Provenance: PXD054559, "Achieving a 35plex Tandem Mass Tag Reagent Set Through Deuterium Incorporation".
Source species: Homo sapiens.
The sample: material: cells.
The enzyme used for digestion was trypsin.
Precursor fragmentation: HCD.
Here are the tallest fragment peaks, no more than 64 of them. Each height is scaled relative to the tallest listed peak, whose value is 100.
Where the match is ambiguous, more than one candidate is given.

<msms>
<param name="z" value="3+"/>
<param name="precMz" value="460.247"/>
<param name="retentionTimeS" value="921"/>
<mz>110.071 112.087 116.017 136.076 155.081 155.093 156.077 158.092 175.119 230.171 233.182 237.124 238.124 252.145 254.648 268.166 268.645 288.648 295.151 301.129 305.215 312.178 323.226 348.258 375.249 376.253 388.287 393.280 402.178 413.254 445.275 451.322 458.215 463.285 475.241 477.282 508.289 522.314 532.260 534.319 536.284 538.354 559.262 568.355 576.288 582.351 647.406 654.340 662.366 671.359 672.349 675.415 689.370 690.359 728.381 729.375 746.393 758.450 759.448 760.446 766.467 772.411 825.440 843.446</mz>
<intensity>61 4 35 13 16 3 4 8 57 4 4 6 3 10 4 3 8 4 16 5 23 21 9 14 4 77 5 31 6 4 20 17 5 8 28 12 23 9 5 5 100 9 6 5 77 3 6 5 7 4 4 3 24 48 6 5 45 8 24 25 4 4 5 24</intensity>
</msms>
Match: (tmtpro)-AC(cam)PGLTYHR - very high
PTMs: a TMTpro tag on the N-terminus and carbamidomethylation on C2 | Monoisotopic mass: 1377.7148 Da | Protein match: Paladin (PALD1, Q9ULE6) | Residues: 616-624 | Protein's organism: Homo sapiens | Precursor neutral mass: 1377.719 Da
Fragment ions: 110.071 is immonium H, 112.087 is immonium R-17, 136.076 is immonium Y, 155.081 is int PG, 158.092 is y1-17, 175.119 is y1, 238.124 is y3^2, 268.166 is int PGL, 288.648 is y4^2, 295.151 is y2-17, 301.129 is int YH, 305.215 is tag ion, 312.178 is y2, 348.258 is a1, 376.253 is b1, 402.178 is int TYH, 458.215 is y3-17, 475.241 is y3, 508.289 is a2, 536.284 is b2, 559.262 is y4-17, 576.288 is y4, 662.366 is a4, 671.359 is y5-18, 672.349 is b4-18, 689.370 is y5, 690.359 is b4, 728.381 is y6-18, 729.375 is y6-17, 746.393 is y6, 825.440 is y7-18, 843.446 is y7